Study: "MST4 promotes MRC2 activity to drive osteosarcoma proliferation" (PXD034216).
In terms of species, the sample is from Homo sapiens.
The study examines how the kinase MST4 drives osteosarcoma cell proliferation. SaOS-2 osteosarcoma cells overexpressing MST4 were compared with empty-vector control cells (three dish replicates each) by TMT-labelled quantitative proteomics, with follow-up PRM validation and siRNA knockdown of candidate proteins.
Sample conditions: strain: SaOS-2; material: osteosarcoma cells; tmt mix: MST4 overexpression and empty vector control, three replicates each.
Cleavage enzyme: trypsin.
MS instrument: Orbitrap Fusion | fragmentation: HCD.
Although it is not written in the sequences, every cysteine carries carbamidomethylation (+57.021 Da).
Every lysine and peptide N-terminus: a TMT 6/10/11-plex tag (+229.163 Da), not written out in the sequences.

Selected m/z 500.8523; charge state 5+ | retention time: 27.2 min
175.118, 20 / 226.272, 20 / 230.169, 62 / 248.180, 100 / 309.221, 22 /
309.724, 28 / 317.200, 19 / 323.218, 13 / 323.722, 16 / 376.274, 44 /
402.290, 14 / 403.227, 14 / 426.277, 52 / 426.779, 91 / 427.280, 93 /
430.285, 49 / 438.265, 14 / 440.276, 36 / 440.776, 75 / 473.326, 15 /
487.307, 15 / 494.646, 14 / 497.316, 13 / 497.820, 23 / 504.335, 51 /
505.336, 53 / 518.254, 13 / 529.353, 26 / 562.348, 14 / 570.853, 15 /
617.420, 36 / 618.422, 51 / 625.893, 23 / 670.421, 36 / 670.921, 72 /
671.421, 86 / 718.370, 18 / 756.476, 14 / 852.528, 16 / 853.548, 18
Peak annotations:
175.118 y1 +R
403.227 y3 +LD
518.254 y4 +D
718.370 y6 +SL
317.200 b1 +S
430.285 b2 +L
529.353 b3 +V
756.476 b5 +VQ
438.265 b6-H2O++
402.290 a2
230.169 tag ion
Peptide: SLVVQHNEHEDQHSLDLDR (good, 90%)
Mods: only the fixed ones
Precursor mass error: -2.2 ppm
Explained intensity: 19%
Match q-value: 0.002
Taxon: Homo sapiens
Measured neutral mass: 2499.225 Da
Residues the ladder does not order: V4-Q5, H6-H13, S14-L15, L17-D18